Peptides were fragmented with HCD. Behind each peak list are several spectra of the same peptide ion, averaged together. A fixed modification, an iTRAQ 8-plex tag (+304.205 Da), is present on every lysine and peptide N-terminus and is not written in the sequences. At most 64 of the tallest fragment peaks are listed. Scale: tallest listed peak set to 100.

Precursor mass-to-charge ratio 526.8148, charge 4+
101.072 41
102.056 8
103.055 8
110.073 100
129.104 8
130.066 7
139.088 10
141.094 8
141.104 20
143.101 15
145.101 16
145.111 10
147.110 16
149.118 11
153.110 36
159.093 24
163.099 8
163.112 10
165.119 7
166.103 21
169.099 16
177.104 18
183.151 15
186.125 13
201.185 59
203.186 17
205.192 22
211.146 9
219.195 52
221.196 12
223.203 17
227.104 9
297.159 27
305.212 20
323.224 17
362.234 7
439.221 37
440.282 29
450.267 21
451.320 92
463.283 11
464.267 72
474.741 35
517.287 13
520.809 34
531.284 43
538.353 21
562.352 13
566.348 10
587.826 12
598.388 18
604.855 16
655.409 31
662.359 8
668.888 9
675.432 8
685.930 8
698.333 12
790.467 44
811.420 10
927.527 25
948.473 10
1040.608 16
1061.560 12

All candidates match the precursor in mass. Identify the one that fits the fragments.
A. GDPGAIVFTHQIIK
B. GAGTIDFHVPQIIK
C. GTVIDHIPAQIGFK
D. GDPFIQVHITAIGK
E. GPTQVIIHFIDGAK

C.

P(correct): 99%
Annotated peaks: 101.072 (immonium Q), 110.073 (immonium H), 297.159 (internal PAQ), 305.212 (intact tag), 362.234 (b1), 451.320 (y1), 463.283 (b2), 464.267 (b6++), 520.809 (b7++), 562.352 (b3), 598.388 (y2), 604.855 (b9++), 655.409 (y3), 668.888 (b10++), 675.432 (b4), 790.467 (b5), 927.527 (b6), 1040.608 (b7)